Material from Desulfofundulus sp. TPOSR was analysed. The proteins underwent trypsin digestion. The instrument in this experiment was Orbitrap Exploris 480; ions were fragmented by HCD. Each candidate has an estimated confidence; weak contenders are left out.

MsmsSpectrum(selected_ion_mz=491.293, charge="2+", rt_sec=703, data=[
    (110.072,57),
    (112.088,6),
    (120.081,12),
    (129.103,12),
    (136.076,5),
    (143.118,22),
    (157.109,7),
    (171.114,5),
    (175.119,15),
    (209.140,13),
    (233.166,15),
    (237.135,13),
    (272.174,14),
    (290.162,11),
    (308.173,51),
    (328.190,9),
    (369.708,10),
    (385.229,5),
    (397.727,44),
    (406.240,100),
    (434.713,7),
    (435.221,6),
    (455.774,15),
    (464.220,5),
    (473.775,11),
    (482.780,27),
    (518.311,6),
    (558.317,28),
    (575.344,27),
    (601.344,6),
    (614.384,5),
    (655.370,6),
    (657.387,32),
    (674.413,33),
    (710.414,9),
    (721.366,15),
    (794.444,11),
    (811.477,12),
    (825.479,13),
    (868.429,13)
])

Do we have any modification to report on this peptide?
No, none.

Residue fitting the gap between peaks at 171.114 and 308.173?
Gap 137.059: histidine (H), residue mass 137.059.

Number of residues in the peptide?
The peptide has 8 residues.

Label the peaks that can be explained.
m/z 406.240: y6^2+
m/z 110.072: imm H
m/z 308.173: b3
m/z 397.727: y6-NH3^2+
m/z 674.413: y5
m/z 657.387: y5-NH3
m/z 558.317: y4-NH3
m/z 482.780: prec-NH3^2+
m/z 575.344: y4
m/z 143.118: a2
m/z 175.119: y1
m/z 455.774: y7^2+
m/z 272.174: y2
m/z 237.135: int(VH)
m/z 209.140: int(VH-CO)
m/z 120.081: imm F
m/z 811.477: y6
m/z 794.444: y6-NH3
m/z 290.162: b3-H2O
m/z 710.414: b6
m/z 157.109: y1-H2O
m/z 112.088: imm R-NH3
m/z 171.114: b2

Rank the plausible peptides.
AVHVFRPR
Confidence: near certain, 99%

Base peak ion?
m/z 406.240 is assigned as y6^2+, that is, the last 6 residues (HVFRPR), charge 2+.

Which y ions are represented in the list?
y1, y2, y4, y5, y6 and y7.

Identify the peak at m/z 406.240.
For m/z 406.240, the assignment is y6^2+: the last 6 residues (HVFRPR), charge 2+.

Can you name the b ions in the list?
b2, b3 and b6.